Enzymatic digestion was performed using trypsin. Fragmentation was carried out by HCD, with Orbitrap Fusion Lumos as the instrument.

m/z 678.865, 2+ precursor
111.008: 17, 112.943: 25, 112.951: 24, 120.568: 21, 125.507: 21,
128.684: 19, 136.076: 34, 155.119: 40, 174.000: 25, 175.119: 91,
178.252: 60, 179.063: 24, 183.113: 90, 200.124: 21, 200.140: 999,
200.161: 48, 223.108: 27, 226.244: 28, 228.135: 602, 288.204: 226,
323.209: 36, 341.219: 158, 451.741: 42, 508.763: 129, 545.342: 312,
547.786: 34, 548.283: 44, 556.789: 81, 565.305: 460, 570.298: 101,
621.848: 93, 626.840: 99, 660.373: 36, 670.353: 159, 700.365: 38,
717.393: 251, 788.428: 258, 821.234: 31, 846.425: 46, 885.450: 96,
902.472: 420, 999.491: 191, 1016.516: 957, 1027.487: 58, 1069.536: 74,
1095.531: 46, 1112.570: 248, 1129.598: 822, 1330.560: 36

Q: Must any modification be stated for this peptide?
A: No, nothing to report.

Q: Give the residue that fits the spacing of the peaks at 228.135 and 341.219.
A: For a gap of 113.084, the match is leucine or isoleucine (L/I), with residue mass 113.084.

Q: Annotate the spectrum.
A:
| m/z | ion |
|---|---|
| 175.119 | y1+ |
| 288.204 | y2+ |
| 545.342 | y4+ |
| 660.373 | y5+ |
| 717.393 | y6+ |
| 788.428 | y7+ |
| 902.472 | y8+ |
| 451.741 | y8++ |
| 1016.516 | y9+ |
| 508.763 | y9++ |
| 1129.598 | y10+ |
| 565.305 | y10++ |
| 621.848 | y11++ |
| 228.135 | b2+ |
| 341.219 | b3+ |
| 1069.536 | b10+ |
| 700.365 | y6-NH3+ |
| 885.450 | y8-NH3+ |
| 999.491 | y9-NH3+ |
| 1112.570 | y10-NH3+ |
| 556.789 | y10-NH3++ |
| 323.209 | b3-H2O+ |
| 200.140 | a2+ |
| 670.353 | p-NH3++ |

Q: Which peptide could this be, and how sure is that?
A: NILNNAGDKEIR - firm

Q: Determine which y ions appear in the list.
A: y1, y2, y4, y5, y6, y7, y8, y9, y10 and y11.